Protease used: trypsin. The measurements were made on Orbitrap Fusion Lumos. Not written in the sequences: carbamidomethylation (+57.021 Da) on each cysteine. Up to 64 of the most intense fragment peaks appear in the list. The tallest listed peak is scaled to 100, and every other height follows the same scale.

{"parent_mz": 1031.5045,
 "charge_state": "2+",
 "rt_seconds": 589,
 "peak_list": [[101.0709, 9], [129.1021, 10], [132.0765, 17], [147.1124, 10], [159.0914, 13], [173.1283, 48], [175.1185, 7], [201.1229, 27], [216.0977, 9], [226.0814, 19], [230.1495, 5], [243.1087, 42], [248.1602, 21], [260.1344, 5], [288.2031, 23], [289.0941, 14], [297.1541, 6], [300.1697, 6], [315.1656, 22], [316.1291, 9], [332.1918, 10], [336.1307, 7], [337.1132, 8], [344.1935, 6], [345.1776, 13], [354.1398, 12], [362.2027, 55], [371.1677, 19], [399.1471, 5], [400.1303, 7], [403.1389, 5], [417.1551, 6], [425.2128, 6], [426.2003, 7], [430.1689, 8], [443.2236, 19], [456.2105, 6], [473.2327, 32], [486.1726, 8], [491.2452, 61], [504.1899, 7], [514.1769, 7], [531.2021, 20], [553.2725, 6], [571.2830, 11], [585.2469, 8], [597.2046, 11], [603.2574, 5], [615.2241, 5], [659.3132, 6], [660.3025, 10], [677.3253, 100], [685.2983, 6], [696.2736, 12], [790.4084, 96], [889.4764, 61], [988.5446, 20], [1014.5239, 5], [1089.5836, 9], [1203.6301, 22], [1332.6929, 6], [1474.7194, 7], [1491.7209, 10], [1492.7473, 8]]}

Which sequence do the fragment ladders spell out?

For precursor m/z 1031.5045 and charge 2+: neutral mass 2060.994 Da.

From a start of water plus a proton (19.018), the y ions read from the C-terminal end:
y1 147.1124: +128.0946 = K
y2 248.1602: +101.0478 = T
y3 362.2027: +114.0425 = N
y4 491.2452: +129.0425 = E
y5 677.3253: +186.0801 = W
y6 790.4084: +113.0831 = L/I
y7 889.4764: +99.0680 = V
y8 988.5446: +99.0682 = V
y9 1089.5836: +101.0390 = T
y10 1203.6301: +114.0465 = N
y12 1491.7209: +288.0908 = a gap (could be C(+57.02) + Q, in either order)
Between the last y ion and the whole peptide (MH+): 570.28 = an open gap

With a proton (1.007) as the starting point, the b ladder from the N-terminus reads:
b2 201.1229: +200.1156 = a gap (could be L/I + S, or T + V, in either order)
b3 315.1656: +114.0427 = N
b4 443.2236: +128.0580 = Q
b5 571.2830: +128.0594 = Q

These singly charged ions give only part of the sequence: <200.1156>NQQ<288.0908>NTVVLWENTK. Mass does not tell L from I, so L stands for either.

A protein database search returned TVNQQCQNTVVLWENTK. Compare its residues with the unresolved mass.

TV weighs 200.116, for the gap of 200.1156.
C[Carbamidomethyl]Q weighs 288.089, for the gap of 288.0908.
Calculated mass 2060.995 Da; observed 2060.994 Da.

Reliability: secure, 99%
Assigned peaks:
ion	m/z
Imm-Q	101.0709
y1-H2O	129.1021
y1	147.1124
Imm-W	159.0914
a2	173.1283
b2	201.1229
internal-NT	216.0977
y2-H2O	230.1495
internal-NQ	243.1087
y2	248.1602
internal-QC	289.0941
b3-H2O	297.1541
internal-LW	300.1697
b3	315.1656
internal-WE	316.1291
y3-H2O	344.1935
y3-NH3	345.1776
y3	362.2027
internal-NQQ	371.1677
internal-CQN	403.1389
internal-QQC	417.1551
b4-H2O	425.2128
b4-NH3	426.2003
internal-WEN	430.1689
b4	443.2236
y4-H2O	473.2327
y4	491.2452
internal-CQNT	504.1899
b5-H2O	553.2725
b5	571.2830
y5-H2O	659.3132
y5-NH3	660.3025
y5	677.3253
y6	790.4084
y7	889.4764
y8	988.5446
y9	1089.5836
y10	1203.6301
y12	1491.7209